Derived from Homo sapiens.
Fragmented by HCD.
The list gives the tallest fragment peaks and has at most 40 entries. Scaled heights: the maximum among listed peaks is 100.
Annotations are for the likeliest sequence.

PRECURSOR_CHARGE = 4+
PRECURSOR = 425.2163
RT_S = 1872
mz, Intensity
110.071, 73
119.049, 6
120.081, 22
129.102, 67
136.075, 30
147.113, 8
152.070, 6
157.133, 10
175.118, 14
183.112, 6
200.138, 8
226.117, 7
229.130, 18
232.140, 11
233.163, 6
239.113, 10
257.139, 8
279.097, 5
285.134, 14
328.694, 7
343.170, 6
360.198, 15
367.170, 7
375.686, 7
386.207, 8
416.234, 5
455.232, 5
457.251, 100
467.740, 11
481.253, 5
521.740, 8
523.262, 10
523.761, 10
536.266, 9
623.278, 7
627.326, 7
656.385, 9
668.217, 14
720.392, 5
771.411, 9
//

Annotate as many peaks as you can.
175.12 y_1
232.14 y_2
360.20 y_3
457.25 y_4
229.13 y_4 2+
656.39 y_6
328.69 y_6 2+
771.41 y_7
386.21 y_7 2+
467.74 y_8 2+
536.27 y_9 2+
285.13 b_2
627.33 b_5
521.74 b_8 2+
343.17 y_3-NH3
481.25 b_4-H2O
257.14 a_2
200.14 int AK
226.12 int PQ
279.10 int YD
367.17 int TQH
110.07 Imm-H
120.08 Imm-F
136.08 Imm-Y

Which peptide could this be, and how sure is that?
HFLTQHYDAKPQGR
Estimated confidence: confident

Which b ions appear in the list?
b2, b5 and b8.

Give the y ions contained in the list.
y1, y2, y3, y4, y6, y7, y8 and y9.

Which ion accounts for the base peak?
The peak at m/z 457.251 comes from y_4, that is, the last 4 residues (PQGR), charge 1+.